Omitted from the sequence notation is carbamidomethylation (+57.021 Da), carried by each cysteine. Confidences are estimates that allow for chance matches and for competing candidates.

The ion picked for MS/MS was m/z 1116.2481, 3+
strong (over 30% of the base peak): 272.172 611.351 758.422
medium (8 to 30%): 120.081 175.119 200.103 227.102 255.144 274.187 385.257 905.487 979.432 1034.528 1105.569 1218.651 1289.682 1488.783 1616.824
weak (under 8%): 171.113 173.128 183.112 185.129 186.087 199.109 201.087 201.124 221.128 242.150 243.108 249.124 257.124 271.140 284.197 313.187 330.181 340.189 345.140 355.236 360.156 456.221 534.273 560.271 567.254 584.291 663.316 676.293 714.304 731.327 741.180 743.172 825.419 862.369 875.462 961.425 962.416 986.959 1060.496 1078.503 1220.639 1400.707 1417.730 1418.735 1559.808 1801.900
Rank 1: VTFTENTDAVLLGLAGQGAAQALAEFFPEIPR (prob. 0.99)
PTMs: none
Formula: C152H236N38O47
Mass error: -0.6 ppm
Bonds covered: 18 of 31
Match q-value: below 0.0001
Stretches of unproven order: V1-T2, F3-A9, L11-A15, G16-Q17, P28-E29
Peak assignments: 175.119 [y1], 272.172 [y2], 385.257 [y3], 611.351 [y5], 758.422 [y6], 905.487 [y7], 1034.528 [y8], 1105.569 [y9], 1218.651 [y10], 1289.682 [y11], 1417.730 [y12], 1488.783 [y13], 1559.808 [y14], 1616.824 [y15], 1801.900 [y17], 201.124 [b2], 979.432 [b9], 1078.503 [b10], 255.144 [y2-NH3], 1400.707 [y12-NH3], 183.112 [b2-H2O], 330.181 [b3-H2O], 560.271 [b5-H2O], 961.425 [b9-H2O], 962.416 [b9-NH3], 1060.496 [b10-H2O], 173.128 [a2], 171.113 [AV internal], 185.129 [LA internal], 186.087 [GQ internal], 199.109 [PE-CO internal], 200.103 [AQ internal], 201.087 [AE internal], 221.128 [TF-CO internal], 227.102 [PE internal], 242.150 [GLA internal], 243.108 [GQG internal], 249.124 [TF internal], 257.124 [AGQ internal], 271.140 [AAQ internal], 284.197 [AVL internal], 313.187 [QAL internal], 340.189 [PEI internal], 345.140 [TEN internal], 355.236 [LGLA internal], 120.081 [immonium F], 1418.735 [y12 13C]

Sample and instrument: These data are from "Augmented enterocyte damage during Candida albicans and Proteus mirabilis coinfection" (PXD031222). The study's record names Candida albicans and Proteus mirabilis HI4320. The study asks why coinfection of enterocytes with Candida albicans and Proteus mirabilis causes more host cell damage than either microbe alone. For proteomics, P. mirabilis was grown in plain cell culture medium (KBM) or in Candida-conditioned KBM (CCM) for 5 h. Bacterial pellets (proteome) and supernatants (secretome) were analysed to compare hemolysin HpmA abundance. Sample conditions: strain: HI4320; medium: KBM cell culture medium; treatment: none (unconditioned medium); time: 5 h. Protease: trypsin. The instrument in this experiment was Q Exactive HF.